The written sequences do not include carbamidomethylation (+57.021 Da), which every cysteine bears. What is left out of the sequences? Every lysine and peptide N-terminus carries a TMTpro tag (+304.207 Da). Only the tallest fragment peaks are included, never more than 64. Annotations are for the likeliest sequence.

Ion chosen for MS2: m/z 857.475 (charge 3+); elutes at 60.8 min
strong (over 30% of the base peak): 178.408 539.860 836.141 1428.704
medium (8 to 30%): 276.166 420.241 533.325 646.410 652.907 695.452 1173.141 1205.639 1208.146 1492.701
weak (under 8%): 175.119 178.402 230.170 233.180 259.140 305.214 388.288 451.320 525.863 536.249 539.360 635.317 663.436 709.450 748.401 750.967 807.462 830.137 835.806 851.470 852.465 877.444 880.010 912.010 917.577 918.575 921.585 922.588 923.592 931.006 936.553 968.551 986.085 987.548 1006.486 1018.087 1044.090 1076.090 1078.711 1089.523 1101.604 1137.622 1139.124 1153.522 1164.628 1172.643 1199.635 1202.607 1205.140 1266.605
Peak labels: 175.119 (y1); 276.166 (y2); 536.249 (y4); 635.317 (y5); 748.401 (y6); 877.444 (y7); 1006.486 (y8); 1153.522 (y9); 1266.605 (y10); 1492.701 (y12); 1076.090 (y15²⁺); 420.241 (b1); 533.325 (b2); 646.410 (b3); 1078.711 (b4); 539.860 (b4²⁺); 652.907 (b6²⁺); 709.450 (b7²⁺); 912.010 (b10²⁺); 968.551 (b11²⁺); 1018.087 (b12²⁺); 259.140 (y2-NH3); 1089.523 (y9-CH4SO); 1202.607 (y10-CH4SO); 1428.704 (y12-CH4SO); 1044.090 (y15-CH4SO²⁺); 1139.124 (b14-H2O²⁺); 836.141 (parent-CH4SO³⁺); 851.470 (parent-H2O³⁺); 305.214 (intact tag)
Possible identities:
- DILKPEIM[Oxidation]EEIVMETR [0.99]
PTMs: oxidation on M8
Formula: C100[13C]14H194N22[15N]4O35S2
Matched intensity: 61%
Bond coverage: 13 of 15
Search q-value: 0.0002
Protein match: Exosome complex component RRP4 (EXOSC2, Q13868)
Taxon: Homo sapiens

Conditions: Organism(s): Homo sapiens. The enzyme used for digestion was trypsin. MS2 spectra: HCD, acquired on Orbitrap Fusion Lumos.